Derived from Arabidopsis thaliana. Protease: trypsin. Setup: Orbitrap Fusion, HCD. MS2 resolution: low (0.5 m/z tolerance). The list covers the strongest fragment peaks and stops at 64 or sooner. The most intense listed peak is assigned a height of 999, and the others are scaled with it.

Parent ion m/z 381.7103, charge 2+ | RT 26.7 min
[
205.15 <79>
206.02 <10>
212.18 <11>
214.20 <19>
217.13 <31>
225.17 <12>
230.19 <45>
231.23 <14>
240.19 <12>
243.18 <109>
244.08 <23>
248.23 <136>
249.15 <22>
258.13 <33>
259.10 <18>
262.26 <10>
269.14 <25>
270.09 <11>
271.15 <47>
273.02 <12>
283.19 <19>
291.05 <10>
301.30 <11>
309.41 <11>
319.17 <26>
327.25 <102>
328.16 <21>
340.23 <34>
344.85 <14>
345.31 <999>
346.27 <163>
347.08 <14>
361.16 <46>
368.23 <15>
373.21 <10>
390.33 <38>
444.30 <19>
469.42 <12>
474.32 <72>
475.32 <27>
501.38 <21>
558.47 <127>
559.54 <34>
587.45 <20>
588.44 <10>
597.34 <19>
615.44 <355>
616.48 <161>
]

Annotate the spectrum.
248.23 y2, 345.31 y3, 501.38 y5, 558.47 y6, 615.44 y7, 205.15 b2, 319.17 b4, 230.19 y2-18, 327.25 y3-18, 390.33 a5, 559.54 y6 iso1

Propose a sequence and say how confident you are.
FGGGVPTK (near certain, 99%)